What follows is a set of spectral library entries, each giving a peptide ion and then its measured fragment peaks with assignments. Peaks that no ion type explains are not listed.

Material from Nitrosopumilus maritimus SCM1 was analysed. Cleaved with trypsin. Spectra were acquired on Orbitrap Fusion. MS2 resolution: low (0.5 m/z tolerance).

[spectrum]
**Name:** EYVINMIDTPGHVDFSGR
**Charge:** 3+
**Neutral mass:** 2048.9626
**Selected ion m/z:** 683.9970
mass/charge   Abundance         Ion
===================================
    1300.65          10         y12
    1188.61          35 y11 isotope
    1187.63          39         y11
    1073.56          13 y10 isotope
    1072.57          22         y10
     972.52          46  y9 isotope
     971.51         100          y9
     950.48          34          a8
     879.45          12      y16 2+
     875.42          10  y8 isotope
     874.43          16          y8
     829.89          12      y15 2+
     817.49           9          y7
     773.39          39      y14 2+
     716.38          17      y13 2+
     680.45          15          y6
     650.86          34      y12 2+
     601.34          10      b5-H2O
     594.31          24      y11 2+
     581.37          20          y5
     536.84          28      y10 2+
     486.27          40       y9 2+
     466.24          19          y4
     409.26          11       y7 2+
     392.24          31          b3
     374.20          21      b3-H2O
     293.13          53          b2
     275.16          13      b2-H2O
     265.09          73          a2
Reliability: near certain, 99%